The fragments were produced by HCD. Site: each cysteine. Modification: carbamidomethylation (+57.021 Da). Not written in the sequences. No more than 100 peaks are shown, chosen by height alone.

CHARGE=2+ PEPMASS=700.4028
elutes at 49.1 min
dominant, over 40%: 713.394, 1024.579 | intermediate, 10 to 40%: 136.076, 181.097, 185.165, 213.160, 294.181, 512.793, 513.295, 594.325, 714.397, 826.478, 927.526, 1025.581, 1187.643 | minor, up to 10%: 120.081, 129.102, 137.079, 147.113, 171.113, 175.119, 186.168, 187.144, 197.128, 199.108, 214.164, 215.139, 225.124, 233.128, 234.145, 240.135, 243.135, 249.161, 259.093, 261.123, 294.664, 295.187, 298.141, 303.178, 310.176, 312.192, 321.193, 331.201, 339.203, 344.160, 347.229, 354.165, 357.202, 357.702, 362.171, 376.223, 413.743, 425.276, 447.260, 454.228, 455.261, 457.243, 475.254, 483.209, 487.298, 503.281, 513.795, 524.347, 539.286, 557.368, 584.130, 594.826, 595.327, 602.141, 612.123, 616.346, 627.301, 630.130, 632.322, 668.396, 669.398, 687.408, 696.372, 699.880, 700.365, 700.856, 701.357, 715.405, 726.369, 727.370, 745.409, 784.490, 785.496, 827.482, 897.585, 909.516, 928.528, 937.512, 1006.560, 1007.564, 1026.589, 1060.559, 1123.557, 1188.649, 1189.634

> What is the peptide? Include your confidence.
LVYPTLPEALQR, 99%

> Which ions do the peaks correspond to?
m/z 136.076: Imm-Y
m/z 137.079: Imm-Y+i
m/z 171.113: int. PT-28
m/z 175.119: y1
m/z 181.097: int. PT-18
m/z 185.165: a2
m/z 186.168: a2+i
m/z 187.144: int. TL-28
m/z 197.128: int. TL-18
m/z 199.108: int. PT
m/z 213.160: b2
m/z 214.164: b2+i
m/z 215.139: int. TL
m/z 233.128: int. YP-28
m/z 261.123: int. YP
m/z 294.181: int. PTL-18
m/z 295.187: int. PTL-18+i
m/z 298.141: int. PEA
m/z 303.178: y2
m/z 312.192: int. PTL
m/z 344.160: int. YPT-18
m/z 357.202: y6^2
m/z 357.702: y6^2+i
m/z 362.171: int. YPT
m/z 376.223: b3
m/z 413.743: y7^2
m/z 455.261: b4-18
m/z 475.254: int. YPTL
m/z 487.298: y4
m/z 512.793: y9^2
m/z 513.295: y9^2+i
m/z 513.795: y9^2+2i
m/z 539.286: int. PEALQ
m/z 594.325: y10^2
m/z 594.826: y10^2+i
m/z 595.327: y10^2+2i
m/z 616.346: y5
m/z 687.408: b6
m/z 696.372: y6-17
m/z 713.394: y6
m/z 714.397: y6+i
m/z 715.405: y6+2i
m/z 826.478: y7
m/z 827.482: y7+i
m/z 909.516: y8-18
m/z 927.526: y8
m/z 928.528: y8+i
m/z 1006.560: y9-18
m/z 1007.564: y9-18+i
m/z 1024.579: y9
m/z 1025.581: y9+i
m/z 1026.589: y9+2i
m/z 1187.643: y10
m/z 1188.649: y10+i